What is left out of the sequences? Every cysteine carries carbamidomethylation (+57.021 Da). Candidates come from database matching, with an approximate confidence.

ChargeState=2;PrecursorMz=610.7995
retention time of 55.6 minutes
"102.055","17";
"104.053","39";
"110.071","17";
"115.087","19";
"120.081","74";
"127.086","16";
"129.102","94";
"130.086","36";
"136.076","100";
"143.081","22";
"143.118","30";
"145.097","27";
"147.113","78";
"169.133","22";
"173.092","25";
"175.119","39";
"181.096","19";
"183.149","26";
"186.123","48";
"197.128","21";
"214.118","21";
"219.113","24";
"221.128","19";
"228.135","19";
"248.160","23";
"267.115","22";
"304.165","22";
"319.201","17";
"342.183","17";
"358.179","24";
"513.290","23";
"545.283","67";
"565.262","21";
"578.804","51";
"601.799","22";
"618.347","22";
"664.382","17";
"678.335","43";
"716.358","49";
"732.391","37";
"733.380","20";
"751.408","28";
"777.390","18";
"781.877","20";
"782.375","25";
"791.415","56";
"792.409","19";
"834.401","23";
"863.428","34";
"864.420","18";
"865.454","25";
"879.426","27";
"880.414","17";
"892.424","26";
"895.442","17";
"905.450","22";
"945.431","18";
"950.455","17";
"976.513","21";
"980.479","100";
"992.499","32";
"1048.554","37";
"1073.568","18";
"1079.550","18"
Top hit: M(ox)PIMNGLEATK
Certainty: fair, 65%
Alternative assignments: MPIM(ox)NGLEATK - speculative, 20%
The doubt is over which residue is modified.
Neutral mass: 1219.584 Da
Ions assigned (top candidate):
"102.055","17" <Imm-E>;
"104.053","39" <Imm-M>;
"110.071","17" <?>;
"115.087","19" <?>;
"120.081","74" <?>;
"127.086","16" <?>;
"129.102","94" <y1-H2O>;
"130.086","36" <y1-NH3>;
"136.076","100" <?>;
"143.081","22" <?>;
"143.118","30" <?>;
"145.097","27" <?>;
"147.113","78" <y1>;
"169.133","22" <?>;
"173.092","25" <?>;
"175.119","39" <?>;
"181.096","19" <b2-CH4SO>;
"183.149","26" <?>;
"186.123","48" <?>;
"197.128","21" <?>;
"214.118","21" <?>;
"219.113","24" <?>;
"221.128","19" <?>;
"228.135","19" <?>;
"248.160","23" <y2>;
"267.115","22" <?>;
"304.165","22" <?>;
"319.201","17" <y3>;
"342.183","17" <?>;
"358.179","24" <b3>;
"513.290","23" <?>;
"545.283","67" <?>;
"565.262","21" <?>;
"578.804","51" <prec-CH4SO++>;
"601.799","22" <prec-H2O++>;
"618.347","22" <y6>;
"664.382","17" <?>;
"678.335","43" <?>;
"716.358","49" <?>;
"732.391","37" <y7>;
"733.380","20" <?>;
"751.408","28" <?>;
"777.390","18" <?>;
"781.877","20" <?>;
"782.375","25" <?>;
"791.415","56" <?>;
"792.409","19" <?>;
"834.401","23" <?>;
"863.428","34" <y8>;
"864.420","18" <?>;
"865.454","25" <?>;
"879.426","27" <?>;
"880.414","17" <?>;
"892.424","26" <?>;
"895.442","17" <?>;
"905.450","22" <?>;
"945.431","18" <?>;
"950.455","17" <?>;
"976.513","21" <y9>;
"980.479","100" <?>;
"992.499","32" <?>;
"1048.554","37" <?>;
"1073.568","18" <y10>;
"1079.550","18" <?>

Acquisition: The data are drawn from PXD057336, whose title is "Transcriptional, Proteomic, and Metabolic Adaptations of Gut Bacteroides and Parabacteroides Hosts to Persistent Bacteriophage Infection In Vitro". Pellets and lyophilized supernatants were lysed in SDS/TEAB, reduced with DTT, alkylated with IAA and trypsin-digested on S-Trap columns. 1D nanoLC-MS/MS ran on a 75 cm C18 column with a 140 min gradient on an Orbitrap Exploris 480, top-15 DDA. Protease used: trypsin. Which instrument and fragmentation? Orbitrap Exploris 480 and HCD.